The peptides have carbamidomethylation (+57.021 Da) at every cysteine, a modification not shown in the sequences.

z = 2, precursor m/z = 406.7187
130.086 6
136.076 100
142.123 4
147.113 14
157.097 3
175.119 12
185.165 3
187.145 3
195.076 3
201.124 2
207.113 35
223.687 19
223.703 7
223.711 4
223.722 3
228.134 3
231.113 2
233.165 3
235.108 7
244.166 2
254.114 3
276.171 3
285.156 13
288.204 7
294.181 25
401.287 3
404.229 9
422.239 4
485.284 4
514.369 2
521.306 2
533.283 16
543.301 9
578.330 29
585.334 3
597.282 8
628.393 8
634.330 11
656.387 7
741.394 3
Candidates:
1) AYGVQFK - 99%
Protein: SET domain-containing protein (KK1_015649, A0A151SZN1); Position in protein: 88-94; Organism: Cajanus cajan; Precursor neutral mass: 811.423 Da
Labelled peaks: 147.11 = y1, 294.18 = y2, 422.24 = y3, 521.31 = y4, 578.33 = y5, 741.39 = y6, 235.11 = b2, 130.09 = y1-NH3, 276.17 = y2-H2O, 404.23 = y3-H2O, 207.11 = a2, 157.10 = int. GV, 228.13 = int. VQ, 285.16 = int. GVQ, 136.08 = Imm-Y

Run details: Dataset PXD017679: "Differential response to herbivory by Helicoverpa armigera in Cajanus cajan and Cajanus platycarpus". The origin of the sample is Cajanus cajan. Conditions of this sample: material: leaf. Digested with trypsin. Acquisition was done on Q Exactive HF.